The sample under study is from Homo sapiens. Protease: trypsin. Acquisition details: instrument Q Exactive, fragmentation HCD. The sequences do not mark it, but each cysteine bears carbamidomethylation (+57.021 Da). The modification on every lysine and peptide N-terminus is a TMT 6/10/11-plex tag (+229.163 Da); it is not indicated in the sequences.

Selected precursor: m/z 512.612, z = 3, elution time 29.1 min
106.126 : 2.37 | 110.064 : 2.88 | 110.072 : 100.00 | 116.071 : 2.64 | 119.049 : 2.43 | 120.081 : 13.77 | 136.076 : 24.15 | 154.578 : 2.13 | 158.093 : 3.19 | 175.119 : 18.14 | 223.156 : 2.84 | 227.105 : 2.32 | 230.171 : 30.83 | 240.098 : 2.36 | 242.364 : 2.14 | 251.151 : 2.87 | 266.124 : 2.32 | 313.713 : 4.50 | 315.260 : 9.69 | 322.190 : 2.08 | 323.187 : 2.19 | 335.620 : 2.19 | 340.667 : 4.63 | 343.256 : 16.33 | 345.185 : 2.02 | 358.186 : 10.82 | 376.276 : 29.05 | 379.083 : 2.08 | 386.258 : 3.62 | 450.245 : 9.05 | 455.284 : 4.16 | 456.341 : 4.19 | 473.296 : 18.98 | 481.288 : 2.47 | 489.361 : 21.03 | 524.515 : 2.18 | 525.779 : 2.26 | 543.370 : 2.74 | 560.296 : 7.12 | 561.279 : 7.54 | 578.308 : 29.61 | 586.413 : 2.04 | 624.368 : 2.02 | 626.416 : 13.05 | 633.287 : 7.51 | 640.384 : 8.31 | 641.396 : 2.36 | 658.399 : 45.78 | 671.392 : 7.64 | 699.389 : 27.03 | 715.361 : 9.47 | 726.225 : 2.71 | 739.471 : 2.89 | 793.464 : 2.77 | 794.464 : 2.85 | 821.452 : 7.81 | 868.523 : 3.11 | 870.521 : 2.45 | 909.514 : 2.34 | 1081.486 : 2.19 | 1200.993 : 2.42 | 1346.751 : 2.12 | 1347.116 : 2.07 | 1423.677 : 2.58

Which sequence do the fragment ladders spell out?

Neutral precursor mass: 1534.814 Da, from m/z 512.612 at charge 3+.

y series from the C-terminal end, starting value H2O + H+ (19.018):
y1 175.119: +156.101 = R
y2 322.190: +147.071 = F
y3 450.245: +128.055 = Q
y4 578.308: +128.063 = Q
y5 715.361: +137.053 = H
From: last y ion; to: whole peptide (MH+); difference: 820.46 = an open gap

Reading from the N-terminal end, the b series starts at a proton (1.007):
b1 343.256: +342.249 = L/I with the terminal +229.16
b2 456.341: +113.085 = L/I
b3 543.370: +87.029 = S
b4 658.399: +115.029 = D
b5 821.452: +163.053 = Y

The matching sequence is IISDYHQQFR, which has a calculated mass of 1534.810 Da. Telling L from I takes more than these masses.

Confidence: near certain, 99%
Ion assignments:
- y1, 175.12
- y2, 322.19
- y3, 450.25
- y4, 578.31
- y5, 715.36
- y5^2+, 358.19
- b1, 343.26
- b2, 456.34
- b3, 543.37
- b4, 658.40
- b5, 821.45
- y1-17, 158.09
- y4-18, 560.30
- y4-17, 561.28
- b4-18, 640.38
- a1, 315.26
- a5, 793.46
- HQ internal, 266.12
- immonium H, 110.07
- immonium F, 120.08
- immonium Y, 136.08
- tag ion, 230.17
- a5 isotope, 794.46